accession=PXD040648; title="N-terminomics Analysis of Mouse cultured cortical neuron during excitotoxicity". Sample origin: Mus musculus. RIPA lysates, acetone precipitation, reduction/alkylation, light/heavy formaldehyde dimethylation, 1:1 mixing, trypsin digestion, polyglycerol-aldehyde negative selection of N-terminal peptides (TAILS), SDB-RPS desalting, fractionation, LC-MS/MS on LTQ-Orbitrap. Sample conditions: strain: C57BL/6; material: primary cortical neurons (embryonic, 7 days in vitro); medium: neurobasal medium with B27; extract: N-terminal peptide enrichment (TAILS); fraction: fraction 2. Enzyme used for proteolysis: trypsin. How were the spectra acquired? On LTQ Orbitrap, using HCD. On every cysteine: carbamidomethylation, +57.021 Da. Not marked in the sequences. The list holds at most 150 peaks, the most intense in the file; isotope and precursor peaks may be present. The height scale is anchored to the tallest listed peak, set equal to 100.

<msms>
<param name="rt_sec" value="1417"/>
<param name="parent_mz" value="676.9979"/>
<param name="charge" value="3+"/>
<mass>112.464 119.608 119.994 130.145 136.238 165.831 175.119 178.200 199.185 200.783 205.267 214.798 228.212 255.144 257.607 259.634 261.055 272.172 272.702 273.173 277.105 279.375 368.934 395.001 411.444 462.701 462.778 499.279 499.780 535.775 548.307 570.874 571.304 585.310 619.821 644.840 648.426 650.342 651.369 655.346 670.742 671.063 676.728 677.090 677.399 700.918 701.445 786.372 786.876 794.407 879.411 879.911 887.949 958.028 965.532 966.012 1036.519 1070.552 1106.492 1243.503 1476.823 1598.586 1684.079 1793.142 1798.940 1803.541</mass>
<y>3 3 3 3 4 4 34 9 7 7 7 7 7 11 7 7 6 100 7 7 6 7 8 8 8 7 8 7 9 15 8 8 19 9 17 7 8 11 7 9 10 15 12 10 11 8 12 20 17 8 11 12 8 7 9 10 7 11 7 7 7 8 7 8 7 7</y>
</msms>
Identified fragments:
  175.119 y1 +R
  272.172 y2 +P
  535.775 b10^2+
  585.310 b11^2+ +V
  786.372 b15^2+
  879.411 b17^2+ +AD
  255.144 y2-17
  619.821 b12-18^2+
  273.173 y2 isotope
  786.876 b15^2+ isotope
  879.911 b17^2+ isotope
Top hit: GSCHSK[+28.0313]K[+28.0313]ATGVSAEDADPR (confidence 0.35)
Measured neutral mass: 2027.972 Da